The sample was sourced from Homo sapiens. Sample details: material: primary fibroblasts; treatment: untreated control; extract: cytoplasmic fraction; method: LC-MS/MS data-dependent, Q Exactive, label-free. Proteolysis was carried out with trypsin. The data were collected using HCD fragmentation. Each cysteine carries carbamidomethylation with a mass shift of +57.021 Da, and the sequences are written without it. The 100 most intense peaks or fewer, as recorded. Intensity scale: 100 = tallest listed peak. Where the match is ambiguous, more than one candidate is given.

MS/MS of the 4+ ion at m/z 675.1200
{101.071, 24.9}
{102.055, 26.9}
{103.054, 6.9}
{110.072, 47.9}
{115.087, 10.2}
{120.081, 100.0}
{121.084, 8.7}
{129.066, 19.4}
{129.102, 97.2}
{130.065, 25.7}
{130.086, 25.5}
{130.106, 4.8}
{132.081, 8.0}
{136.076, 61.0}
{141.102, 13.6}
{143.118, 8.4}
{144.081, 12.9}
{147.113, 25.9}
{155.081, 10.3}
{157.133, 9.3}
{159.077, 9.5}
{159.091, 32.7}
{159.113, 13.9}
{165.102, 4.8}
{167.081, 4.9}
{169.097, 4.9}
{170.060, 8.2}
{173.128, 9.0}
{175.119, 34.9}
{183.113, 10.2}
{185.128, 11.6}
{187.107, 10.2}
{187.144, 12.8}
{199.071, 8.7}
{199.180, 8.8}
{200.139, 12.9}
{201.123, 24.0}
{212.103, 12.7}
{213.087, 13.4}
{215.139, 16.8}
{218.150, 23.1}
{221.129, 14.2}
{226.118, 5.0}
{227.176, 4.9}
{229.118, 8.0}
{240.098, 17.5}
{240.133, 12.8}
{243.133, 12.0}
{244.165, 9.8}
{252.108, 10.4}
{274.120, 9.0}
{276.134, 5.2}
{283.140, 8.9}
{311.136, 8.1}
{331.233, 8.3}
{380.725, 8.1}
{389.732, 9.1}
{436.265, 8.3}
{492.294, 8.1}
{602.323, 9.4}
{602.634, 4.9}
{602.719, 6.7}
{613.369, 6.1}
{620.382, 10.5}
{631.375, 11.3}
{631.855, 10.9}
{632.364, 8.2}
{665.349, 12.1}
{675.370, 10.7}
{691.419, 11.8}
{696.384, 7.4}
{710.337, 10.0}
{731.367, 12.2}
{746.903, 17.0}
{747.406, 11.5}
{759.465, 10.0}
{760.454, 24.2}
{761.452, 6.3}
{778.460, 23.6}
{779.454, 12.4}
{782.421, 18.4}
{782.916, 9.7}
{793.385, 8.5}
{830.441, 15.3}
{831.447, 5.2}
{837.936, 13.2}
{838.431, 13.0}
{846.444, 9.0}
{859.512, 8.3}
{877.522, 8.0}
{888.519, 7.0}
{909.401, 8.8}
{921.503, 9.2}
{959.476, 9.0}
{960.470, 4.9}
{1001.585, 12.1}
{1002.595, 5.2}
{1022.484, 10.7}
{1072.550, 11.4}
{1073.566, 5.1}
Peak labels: 101.07: Q immonium, 102.06: E immonium, 110.07: H immonium, 120.08: F immonium, 121.08: F immonium isotope, 129.10: y1-H2O, 130.09: y1-NH3, 130.11: y1-H2O isotope, 147.11: y1, 183.11: b2-NH3, 200.14: b2, 201.12: y2-NH3, 218.15: y2, 331.23: y3, 380.73: b8-H2O++, 389.73: b8++, 436.27: b4, 492.29: y9-H2O++, 613.37: y6-H2O, 620.38: b6, 631.38: y6, 631.86: y11++, 691.42: b7, 696.38: y12++, 746.90: y13++, 747.41: y13++ isotope, 759.47: y7, 760.45: b8-H2O, 761.45: b8-H2O isotope, 778.46: b8, 782.42: y14++, 782.92: y14++ isotope, 837.94: y15-NH3++, 838.43: y15-NH3++ isotope, 846.44: y15++, 859.51: b9-H2O, 877.52: b9, 888.52: y8, 1001.59: y9, 1002.60: y9 isotope
Proposed sequence: KAHVLAASVEQATENFLEKGDKIAK - 99%
PTMs: none
Elemental formula: C119H197N33O38
Monoisotopic mass: 2696.4497 Da
Error: +0.4 ppm
Bonds covered: 18 of 24
Protein match: Catenin alpha-1 (CTNNA1, P35221)
Stretches of unproven order: K1-A2, H3-V4, L5-A6, N15-F16, G20-K22